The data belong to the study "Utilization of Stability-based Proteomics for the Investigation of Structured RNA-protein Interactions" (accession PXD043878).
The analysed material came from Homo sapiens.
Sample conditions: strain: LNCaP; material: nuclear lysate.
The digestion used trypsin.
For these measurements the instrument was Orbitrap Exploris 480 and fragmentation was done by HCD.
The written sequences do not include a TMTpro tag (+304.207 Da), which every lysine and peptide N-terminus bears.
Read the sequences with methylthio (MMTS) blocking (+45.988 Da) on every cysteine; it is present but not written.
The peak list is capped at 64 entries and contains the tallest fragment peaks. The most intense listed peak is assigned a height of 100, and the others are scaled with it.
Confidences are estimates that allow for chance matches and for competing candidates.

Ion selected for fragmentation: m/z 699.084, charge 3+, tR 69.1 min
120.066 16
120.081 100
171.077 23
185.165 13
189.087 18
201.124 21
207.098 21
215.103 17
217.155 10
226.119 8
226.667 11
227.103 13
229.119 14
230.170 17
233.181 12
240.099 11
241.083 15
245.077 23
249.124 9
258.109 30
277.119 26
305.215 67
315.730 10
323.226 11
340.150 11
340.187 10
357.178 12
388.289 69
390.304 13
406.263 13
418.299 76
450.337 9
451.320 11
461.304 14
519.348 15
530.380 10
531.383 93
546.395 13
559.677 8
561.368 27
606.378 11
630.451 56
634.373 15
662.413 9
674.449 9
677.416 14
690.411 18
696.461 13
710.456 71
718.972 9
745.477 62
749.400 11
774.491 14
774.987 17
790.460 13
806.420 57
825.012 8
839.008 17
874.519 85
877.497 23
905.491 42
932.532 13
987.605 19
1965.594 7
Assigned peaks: [(120.066, "y1"), (189.087, "y2-18"), (207.098, "y2"), (305.215, "intact tag"), (357.178, "int. QEV"), (390.304, "a1"), (418.299, "b1"), (531.383, "b2"), (630.451, "b3"), (674.449, "int. LKQ"), (690.411, "int. KQE"), (710.456, "b7(2+)"), (745.477, "b4"), (774.491, "b8(2+)"), (774.987, "b8(2+)+i"), (790.460, "int. DELK"), (839.008, "b9(2+)"), (874.519, "b5"), (987.605, "b6")]
Call: IIVDELKQEVIST
Est. probability: 0.99
PTMs: only the fixed ones
Monoisotopic mass: 2094.2433 Da
Explained intensity: 45%
Cleavages seen: 11 of 12
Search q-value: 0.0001
Species: Homo sapiens
Order not fixed by the main ion series: V10-I11